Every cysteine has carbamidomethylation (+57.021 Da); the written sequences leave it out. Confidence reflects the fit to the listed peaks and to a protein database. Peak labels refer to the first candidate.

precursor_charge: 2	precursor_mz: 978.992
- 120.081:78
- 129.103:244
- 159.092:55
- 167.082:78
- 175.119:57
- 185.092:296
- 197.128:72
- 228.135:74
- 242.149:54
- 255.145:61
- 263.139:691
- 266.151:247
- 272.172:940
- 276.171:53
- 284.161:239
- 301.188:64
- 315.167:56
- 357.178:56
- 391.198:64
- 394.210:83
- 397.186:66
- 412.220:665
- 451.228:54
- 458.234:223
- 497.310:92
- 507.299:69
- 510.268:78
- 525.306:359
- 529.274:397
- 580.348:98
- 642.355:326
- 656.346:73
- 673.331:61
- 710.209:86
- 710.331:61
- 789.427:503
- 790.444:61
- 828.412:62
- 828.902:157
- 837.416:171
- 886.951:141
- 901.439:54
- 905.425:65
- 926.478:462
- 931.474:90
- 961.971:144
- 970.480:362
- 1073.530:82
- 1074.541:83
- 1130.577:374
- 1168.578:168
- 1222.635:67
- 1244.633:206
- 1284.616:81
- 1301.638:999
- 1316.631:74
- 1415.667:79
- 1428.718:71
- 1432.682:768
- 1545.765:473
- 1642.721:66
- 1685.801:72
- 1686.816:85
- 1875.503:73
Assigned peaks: [(1301.638, "y12+"), (272.172, "y2+"), (1432.682, "y13+"), (412.220, "b4+"), (789.427, "y7+"), (1545.765, "y14+"), (926.478, "y8+"), (529.274, "y5+"), (1130.577, "y10+"), (970.480, "precursor-NH3++"), (525.306, "b5+"), (642.355, "y6+"), (185.092, "b2+"), (266.151, "b3-H2O+"), (284.161, "b3+"), (458.234, "y4+"), (837.416, "y15++"), (828.902, "y15-NH3++"), (886.951, "y16++"), (497.310, "a5+"), (1686.816, "b16+ isotope"), (394.210, "b4-H2O+"), (1284.616, "y12-NH3+"), (1415.667, "y13-NH3+"), (167.082, "b2-H2O+"), (120.081, "Imm-F"), (228.135, "VQ internal"), (656.346, "b6+"), (1685.801, "b16+"), (1428.718, "b13+"), (828.412, "y15-H2O++"), (255.145, "y2-NH3+"), (175.119, "y1+"), (315.167, "SVQ internal"), (242.149, "QL internal")]
What it could be:
  PSVQLMGNGFHFLAGEPR | 0.99
Share of listed intensity explained: 75%
Organism: Homo sapiens
Observed mass: 1955.969 Da

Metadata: Taxon: Homo sapiens. Fragmented by HCD.